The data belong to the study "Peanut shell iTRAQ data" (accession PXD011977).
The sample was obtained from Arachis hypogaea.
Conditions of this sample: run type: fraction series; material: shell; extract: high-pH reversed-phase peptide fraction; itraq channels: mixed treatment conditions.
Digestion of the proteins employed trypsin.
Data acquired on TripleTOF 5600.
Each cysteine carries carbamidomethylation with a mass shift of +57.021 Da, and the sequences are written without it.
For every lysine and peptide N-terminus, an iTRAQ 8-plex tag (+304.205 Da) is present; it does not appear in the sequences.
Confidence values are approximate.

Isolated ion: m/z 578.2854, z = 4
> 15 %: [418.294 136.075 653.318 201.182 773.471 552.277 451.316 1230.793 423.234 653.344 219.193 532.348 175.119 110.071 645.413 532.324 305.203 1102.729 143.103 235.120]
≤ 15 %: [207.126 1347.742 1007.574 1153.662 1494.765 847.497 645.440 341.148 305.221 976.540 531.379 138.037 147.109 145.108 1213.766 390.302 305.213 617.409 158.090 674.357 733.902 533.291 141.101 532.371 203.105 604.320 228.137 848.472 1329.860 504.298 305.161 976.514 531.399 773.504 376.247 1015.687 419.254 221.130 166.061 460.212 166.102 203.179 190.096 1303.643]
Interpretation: LNLQPHPEGGFYTETFR
Est. probability: 99%
Alternative assignments: none in contention
Mods: only the fixed ones
Formula: C99[13C]7H156N27[15N]O30
Precursor mass error: -26.9 ppm
Intensity explained: 48%
Bonds covered: 11 of 16
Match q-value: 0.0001
Source protein: DUF985 domain-containing protein (Ahy_B04g068900, A0A444ZB05)
Position in protein: 12-28
Neutral mass: 2309.112 Da
Stretches of unproven order: P5-H6, P7-G10, T15-F16
Ions assigned: immonium H at 110.071, immonium Y at 136.075, y1-NH3 at 158.090, y1 at 175.119, internal PH at 235.120, y2-NH3 at 305.161, intact tag at 305.213, a1 at 390.302, b1 at 418.294, y3 at 423.234, b6++ at 504.298, b2 at 532.348, y4 at 552.277, b3 at 645.413, y5 at 653.318, b10++ at 674.357, b4 at 773.471, b6 at 1007.574, b10 at 1347.742, b11 at 1494.765